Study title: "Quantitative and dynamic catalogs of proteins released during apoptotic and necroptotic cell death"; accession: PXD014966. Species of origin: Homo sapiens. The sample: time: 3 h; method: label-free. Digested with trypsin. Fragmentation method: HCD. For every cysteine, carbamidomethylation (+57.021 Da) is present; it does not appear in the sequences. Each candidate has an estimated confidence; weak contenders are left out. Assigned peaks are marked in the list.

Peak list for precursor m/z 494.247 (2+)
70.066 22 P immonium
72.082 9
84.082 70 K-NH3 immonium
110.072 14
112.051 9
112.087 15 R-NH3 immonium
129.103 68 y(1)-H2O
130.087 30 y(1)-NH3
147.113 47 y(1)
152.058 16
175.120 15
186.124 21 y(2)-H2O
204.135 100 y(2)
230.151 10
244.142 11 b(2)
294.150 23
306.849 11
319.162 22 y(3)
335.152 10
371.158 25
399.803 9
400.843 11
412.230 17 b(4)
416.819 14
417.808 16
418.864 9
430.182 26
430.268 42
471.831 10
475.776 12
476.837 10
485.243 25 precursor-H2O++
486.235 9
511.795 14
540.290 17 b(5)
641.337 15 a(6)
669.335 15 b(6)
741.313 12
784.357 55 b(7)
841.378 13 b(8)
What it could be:
1) RSPAQEDGK (prob. 99%)
Elemental formula: C39H66N14O16; Theoretical neutral mass: 986.4781 Da; Backbone bonds with an ion: 6 of 8; Protein's organism: Homo sapiens; Stretches of unproven order: R1-S2, P3-A4